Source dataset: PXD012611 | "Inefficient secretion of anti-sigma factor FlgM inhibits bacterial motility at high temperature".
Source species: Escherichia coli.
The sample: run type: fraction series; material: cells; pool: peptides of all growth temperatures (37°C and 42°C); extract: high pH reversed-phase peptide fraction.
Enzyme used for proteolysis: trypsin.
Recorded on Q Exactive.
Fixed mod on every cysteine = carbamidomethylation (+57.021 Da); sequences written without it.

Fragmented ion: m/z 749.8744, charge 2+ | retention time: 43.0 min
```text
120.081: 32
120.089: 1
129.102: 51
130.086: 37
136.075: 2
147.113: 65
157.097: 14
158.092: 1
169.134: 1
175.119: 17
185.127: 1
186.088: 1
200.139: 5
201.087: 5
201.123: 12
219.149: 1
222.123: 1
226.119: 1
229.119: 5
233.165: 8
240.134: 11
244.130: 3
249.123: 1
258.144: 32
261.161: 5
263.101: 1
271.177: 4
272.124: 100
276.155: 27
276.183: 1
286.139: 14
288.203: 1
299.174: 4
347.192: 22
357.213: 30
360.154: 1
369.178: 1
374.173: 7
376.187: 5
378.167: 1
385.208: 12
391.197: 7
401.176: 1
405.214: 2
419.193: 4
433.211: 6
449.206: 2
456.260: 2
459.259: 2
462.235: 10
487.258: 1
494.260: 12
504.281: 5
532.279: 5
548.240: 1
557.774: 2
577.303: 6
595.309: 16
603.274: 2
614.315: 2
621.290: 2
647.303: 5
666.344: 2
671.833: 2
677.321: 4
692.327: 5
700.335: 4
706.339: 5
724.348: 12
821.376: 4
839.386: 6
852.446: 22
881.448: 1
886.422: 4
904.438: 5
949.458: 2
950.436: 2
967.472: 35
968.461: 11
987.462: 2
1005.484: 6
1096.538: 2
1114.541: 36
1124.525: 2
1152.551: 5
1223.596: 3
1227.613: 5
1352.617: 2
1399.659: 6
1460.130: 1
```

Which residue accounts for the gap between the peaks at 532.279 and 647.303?
Here the gap is 115.024, a match for aspartate (D) with its residue mass of 115.027.

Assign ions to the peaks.
147.113 -> y1 +K | 276.155 -> y2 +E | 347.192 -> y3 +A | 494.260 -> y4 +F | 595.309 -> y5 +T | 724.348 -> y6 +E | 852.446 -> y7 +K | 967.472 -> y8 +D | 1114.541 -> y9 +F | 557.774 -> y9^2+ | 1227.613 -> y10 +L | 614.315 -> y10^2+ | 671.833 -> y11^2+ +D | 700.335 -> y12^2+ +G | 157.097 -> b2 +VG | 272.124 -> b3 +D | 385.208 -> b4 +L | 532.279 -> b5 +F | 647.303 -> b6 +D | 904.438 -> b8 +KE | 1005.484 -> b9 +T | 1152.551 -> b10 +F | 1223.596 -> b11 +A | 130.086 -> y1-17 | 258.144 -> y2-18 | 577.303 -> y5-18 | 706.339 -> y6-18 | 949.458 -> y8-18 | 1096.538 -> y9-18 | 886.422 -> b8-18 | 129.102 -> a2 | 244.130 -> a3 | 357.213 -> a4 | 504.281 -> a5 | 201.087 -> AE internal | 201.123 -> DL-28 internal | 229.119 -> DL internal | 233.165 -> LF-28 internal | 249.123 -> TF internal | 261.161 -> LF internal | 263.101 -> FD internal | 286.139 -> GDL internal | 360.154 -> ETF-18 internal | 376.187 -> DLF internal | 378.167 -> ETF internal | 391.197 -> FDK internal | 433.211 -> GDLF internal | 449.206 -> ETFA internal | 120.081 -> imm F

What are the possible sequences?
1. VGDLFDKETFAEK (99%)

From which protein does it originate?
Adenylosuccinate synthetase (purA, P0A7D6), residues 149 to 161.

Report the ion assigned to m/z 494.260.
m/z 494.260: y4, the last 4 residues (FAEK), charge 1+.

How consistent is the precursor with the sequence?
m/z (calc) = 749.8748; error = -0.6 ppm.